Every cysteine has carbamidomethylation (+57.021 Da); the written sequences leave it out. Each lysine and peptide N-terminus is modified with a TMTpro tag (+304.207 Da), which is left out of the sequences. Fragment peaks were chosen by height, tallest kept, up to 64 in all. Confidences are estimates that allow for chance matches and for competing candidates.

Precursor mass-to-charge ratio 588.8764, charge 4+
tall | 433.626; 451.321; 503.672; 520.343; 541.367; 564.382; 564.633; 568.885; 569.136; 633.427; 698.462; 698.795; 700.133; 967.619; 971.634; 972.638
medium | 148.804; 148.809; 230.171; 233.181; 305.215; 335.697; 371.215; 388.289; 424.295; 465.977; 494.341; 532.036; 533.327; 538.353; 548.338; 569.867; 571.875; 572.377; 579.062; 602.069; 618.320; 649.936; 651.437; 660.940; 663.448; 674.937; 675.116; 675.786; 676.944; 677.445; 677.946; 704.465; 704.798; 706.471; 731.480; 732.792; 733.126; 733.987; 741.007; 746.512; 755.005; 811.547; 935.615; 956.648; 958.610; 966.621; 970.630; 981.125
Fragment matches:
451.321 y1+ +K
618.320 y2+ +S(+79.97)
649.936 b3++ +KKE
433.626 b3+++
698.462 b4++ +P
465.977 b4+++
755.005 b5++ +L
503.672 b5+++
811.547 b6++ +I
541.367 b6+++
579.062 b7+++ +L
520.343 y2-H3PO4+
633.427 y3-H3PO4+
746.512 y4-H3PO4+
956.648 y6-H3PO4+
564.382 prec-H3PO4++++
305.215 intact tag
564.633 prec-H3PO4++++ 13C
Leading candidate: KKEPLILS(+79.97)K
Assignment confidence: weak, 50%
Other possibilities: KKEPLIIS(+79.97)K - weak, 50%
These differ only by I and L, which have the same mass.

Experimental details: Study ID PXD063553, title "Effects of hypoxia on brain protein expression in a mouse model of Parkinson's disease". Source organism: Mus musculus. Sample conditions: strain: C57BL/6J; material: substantia nigra; extract: phosphopeptide enrichment (Fe-NTA); method: TMTpro multiplex, Orbitrap LC-MS/MS; mixed conditions: alpha-synuclein monomer or preformed fibril injection, normoxia (21% oxygen) or hypoxia (11% oxygen). The digesting enzyme was trypsin. Fragment ions were generated by HCD.